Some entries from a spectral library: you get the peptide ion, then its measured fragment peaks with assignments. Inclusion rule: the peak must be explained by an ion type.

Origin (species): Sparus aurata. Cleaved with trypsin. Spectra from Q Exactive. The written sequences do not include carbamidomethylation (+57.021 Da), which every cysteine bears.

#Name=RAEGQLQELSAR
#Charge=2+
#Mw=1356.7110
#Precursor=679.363
MZ|Height|Annotation
101.071|10|immonium Q
102.055|10|immonium E
112.087|10|immonium R-NH3
157.107|10|y1-H2O+
158.091|9|y1-NH3+
159.076|5|internal SA
173.091|3|internal AE-CO
173.128|3|internal LS-CO
175.118|36|y1+
201.086|2|internal AE
201.123|2|internal LS
211.117|4|b2-NH3+
228.144|3|b2+
229.128|7|y2-NH3+
242.148|3|internal QL
246.155|3|y2+
316.160|12|y3-NH3+
329.191|2|a3+
333.187|4|y3+
340.161|3|b3-NH3+
357.186|14|b3+
392.207|3|b7++
446.270|20|y4+
456.727|7|b8++
525.241|3|b5-NH3+
542.265|7|b5+
556.785|3|b10++
627.354|3|a6+
638.321|3|b6-NH3+
655.349|11|b6+
670.352|11|prec-H2O++
670.846|100|prec-NH3++
703.368|3|y6+
783.407|8|b7+
816.451|3|y7+
884.452|7|a8+
895.424|5|b8-NH3+
912.447|26|b8+
1001.530|15|y9+
1025.528|5|b9+
1112.559|6|b10+
1130.575|6|y10+
1155.604|6|a11+
1183.596|8|b11+
1201.610|12|y11+
Probability correct: 99%